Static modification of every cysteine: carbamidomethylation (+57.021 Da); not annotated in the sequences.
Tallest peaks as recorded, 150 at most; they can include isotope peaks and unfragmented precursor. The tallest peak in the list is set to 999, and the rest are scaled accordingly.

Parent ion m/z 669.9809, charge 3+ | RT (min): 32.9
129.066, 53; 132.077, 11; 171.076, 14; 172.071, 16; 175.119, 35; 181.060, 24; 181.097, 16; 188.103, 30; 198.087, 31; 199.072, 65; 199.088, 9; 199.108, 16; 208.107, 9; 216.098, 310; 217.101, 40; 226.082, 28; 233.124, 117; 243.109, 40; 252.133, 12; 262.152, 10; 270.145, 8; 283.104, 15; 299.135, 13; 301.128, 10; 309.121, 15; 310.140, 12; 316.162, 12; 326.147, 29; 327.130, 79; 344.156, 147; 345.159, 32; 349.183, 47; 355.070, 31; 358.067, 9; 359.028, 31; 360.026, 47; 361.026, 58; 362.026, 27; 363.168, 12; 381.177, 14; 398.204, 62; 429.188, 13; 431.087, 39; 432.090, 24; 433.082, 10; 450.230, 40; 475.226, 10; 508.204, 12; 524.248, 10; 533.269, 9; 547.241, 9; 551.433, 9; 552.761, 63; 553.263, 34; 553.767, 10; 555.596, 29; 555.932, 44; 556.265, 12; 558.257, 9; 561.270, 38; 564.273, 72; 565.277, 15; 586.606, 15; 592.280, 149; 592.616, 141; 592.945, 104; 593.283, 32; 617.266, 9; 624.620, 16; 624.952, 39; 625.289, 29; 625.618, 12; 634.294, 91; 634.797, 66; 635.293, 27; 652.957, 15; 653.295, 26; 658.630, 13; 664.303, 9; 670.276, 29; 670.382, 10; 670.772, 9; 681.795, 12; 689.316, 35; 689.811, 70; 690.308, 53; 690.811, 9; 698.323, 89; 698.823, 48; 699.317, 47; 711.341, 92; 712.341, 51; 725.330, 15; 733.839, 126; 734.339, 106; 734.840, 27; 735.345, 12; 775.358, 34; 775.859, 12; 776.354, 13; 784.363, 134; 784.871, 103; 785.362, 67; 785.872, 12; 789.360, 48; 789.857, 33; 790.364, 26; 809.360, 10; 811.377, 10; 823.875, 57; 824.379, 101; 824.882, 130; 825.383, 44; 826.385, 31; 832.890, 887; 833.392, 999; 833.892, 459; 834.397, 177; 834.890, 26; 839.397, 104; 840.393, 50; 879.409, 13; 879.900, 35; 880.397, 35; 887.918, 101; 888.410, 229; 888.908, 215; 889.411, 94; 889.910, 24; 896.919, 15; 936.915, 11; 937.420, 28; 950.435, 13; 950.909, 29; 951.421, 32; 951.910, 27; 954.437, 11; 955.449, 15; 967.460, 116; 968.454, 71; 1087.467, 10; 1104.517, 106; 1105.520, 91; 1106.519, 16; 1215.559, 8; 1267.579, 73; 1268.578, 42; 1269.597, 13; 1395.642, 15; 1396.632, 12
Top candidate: TNQPTAQYHQQFNTSSR, very strong
Molecular formula: C84H126N28O30; Monoisotopic mass: 2006.9195 Da; Mass error: +0.7 ppm; Explained intensity: 77%; Cleavages seen: 15 of 16; Protein match: RIB43A-like with coiled-coils protein 1 (RIBC1, Q8N443); Position in protein: 363-379; Precursor neutral mass: 2006.921 Da; Stretches of unproven order: T1-N2
Marked peaks:
| m/z | ion |
|---|---|
| 175.119 | y1 |
| 181.097 | internal PT-H2O |
| 188.103 | a2 |
| 198.087 | b2-H2O |
| 199.072 | b2-NH3 |
| 199.108 | internal PT |
| 216.098 | b2 |
| 217.101 | b2 M+1 |
| 243.109 | internal NQ |
| 252.133 | internal PTA-H2O |
| 262.152 | y2 |
| 270.145 | internal PTA |
| 301.128 | internal YH |
| 316.162 | a3 |
| 326.147 | b3-H2O |
| 327.130 | b3-NH3 |
| 344.156 | b3 |
| 345.159 | b3 M+1 |
| 349.183 | y3 |
| 363.168 | internal AQY |
| 398.204 | internal QPTA |
| 429.188 | internal QYH |
| 450.230 | y4 |
| 475.226 | y8-H2O^2 |
| 524.248 | b5-H2O |
| 547.241 | y5-NH3 |
| 552.761 | y9^2 |
| 553.263 | y9^2 M+1 |
| 553.767 | y9^2 M+2 |
| 555.596 | y14^3 |
| 555.932 | y14^3 M+1 |
| 556.265 | y14^3 M+2 |
| 561.270 | internal PTAQY |
| 564.273 | y5 |
| 565.277 | y5 M+1 |
| 634.294 | y10^2 |
| 634.797 | y10^2 M+1 |
| 635.293 | y10^2 M+2 |
| 664.303 | prec-NH3^3 |
| 689.316 | y11-H2O^2 |
| 689.811 | y11-NH3^2 |
| 690.308 | y11-NH3^2 M+1 |
| 690.811 | y11-NH3^2 M+2 |
| 698.323 | y11^2 |
| 698.823 | y11^2 M+1 |
| 711.341 | y6 |
| 712.341 | y6 M+1 |
| 725.330 | y12-NH3^2 |
| 733.839 | y12^2 |
| 734.339 | y12^2 M+1 |
| 734.840 | y12^2 M+2 |
| 735.345 | y12^2 M+3 |
| 775.358 | y13-H2O^2 |
| 775.859 | y13-H2O^2 M+1 |
| 776.354 | y13-H2O^2 M+2 |
| 784.363 | y13^2 |
| 784.871 | y13^2 M+1 |
| 824.379 | y14-NH3^2 |
| 824.882 | y14-NH3^2 M+1 |
| 825.383 | y14-NH3^2 M+2 |
| 832.890 | y14^2 |
| 833.392 | y14^2 M+1 |
| 833.892 | y14^2 M+2 |
| 834.397 | y14^2 M+3 |
| 839.397 | y7 |
| 840.393 | y7 M+1 |
| 887.918 | y15-H2O^2 |
| 888.410 | y15-NH3^2 |
| 888.908 | y15-NH3^2 M+1 |
| 889.411 | y15-NH3^2 M+2 |
| 889.910 | y15-NH3^2 M+3 |
| 896.919 | y15^2 |
| 950.435 | y8-NH3 |
| 967.460 | y8 |
| 1104.517 | y9 |
| 1105.520 | y9 M+1 |
| 1106.519 | y9 M+2 |
| 1267.579 | y10 |
| 1268.578 | y10 M+1 |
| 1395.642 | y11 |

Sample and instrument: The sample was sourced from Homo sapiens. Fragmented by HCD.